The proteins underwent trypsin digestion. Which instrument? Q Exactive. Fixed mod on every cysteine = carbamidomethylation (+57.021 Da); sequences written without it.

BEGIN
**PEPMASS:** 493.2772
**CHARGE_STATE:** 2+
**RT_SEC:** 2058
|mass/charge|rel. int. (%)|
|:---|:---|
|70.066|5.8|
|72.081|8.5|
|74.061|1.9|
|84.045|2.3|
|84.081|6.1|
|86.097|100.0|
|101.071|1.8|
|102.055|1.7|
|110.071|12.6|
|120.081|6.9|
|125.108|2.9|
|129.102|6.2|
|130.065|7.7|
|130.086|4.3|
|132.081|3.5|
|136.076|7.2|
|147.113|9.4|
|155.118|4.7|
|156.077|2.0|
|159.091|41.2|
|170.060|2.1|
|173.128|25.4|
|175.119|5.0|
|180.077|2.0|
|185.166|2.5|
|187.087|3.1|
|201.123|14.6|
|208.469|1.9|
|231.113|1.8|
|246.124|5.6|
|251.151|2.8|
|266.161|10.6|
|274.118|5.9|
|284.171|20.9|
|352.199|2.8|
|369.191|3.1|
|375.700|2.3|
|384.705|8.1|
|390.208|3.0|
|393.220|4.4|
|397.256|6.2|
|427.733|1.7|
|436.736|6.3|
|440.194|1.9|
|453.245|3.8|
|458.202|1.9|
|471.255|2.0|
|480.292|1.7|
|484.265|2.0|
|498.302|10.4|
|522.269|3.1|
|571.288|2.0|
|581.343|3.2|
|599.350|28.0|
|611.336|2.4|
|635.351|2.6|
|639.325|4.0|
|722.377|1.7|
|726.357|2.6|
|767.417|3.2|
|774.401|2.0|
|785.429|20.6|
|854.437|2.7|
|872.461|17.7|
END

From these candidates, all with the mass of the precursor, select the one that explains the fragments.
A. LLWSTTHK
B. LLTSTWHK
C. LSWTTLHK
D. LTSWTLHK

LSWTTLHK, candidate C. Count of matched b and y ions: 4 for A, 5 for B, 10 for C and 6 for D.

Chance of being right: 99%
Assigned peaks:
mz,ion
74.06,immonium T
84.08,immonium K-NH3
86.10,immonium L/I
110.07,immonium H
129.10,y(1)-H2O
130.09,y(1)-NH3
147.11,y(1)
159.09,immonium W
173.13,a(2)
201.12,b(2)
246.12,SW-CO internal
251.15,LH internal
266.16,y(2)-H2O
274.12,SW internal
284.17,y(2)
352.20,TLH internal
369.19,b(3)-H2O
384.71,y(6)-NH3++
393.22,y(6)++
397.26,y(3)
427.73,y(7)-H2O++
436.74,y(7)++
453.25,TTLH internal
480.29,y(4)-H2O
498.30,y(4)
571.29,b(5)-H2O
581.34,y(5)-H2O
599.35,y(5)
767.42,y(6)-H2O
785.43,y(6)
872.46,y(7)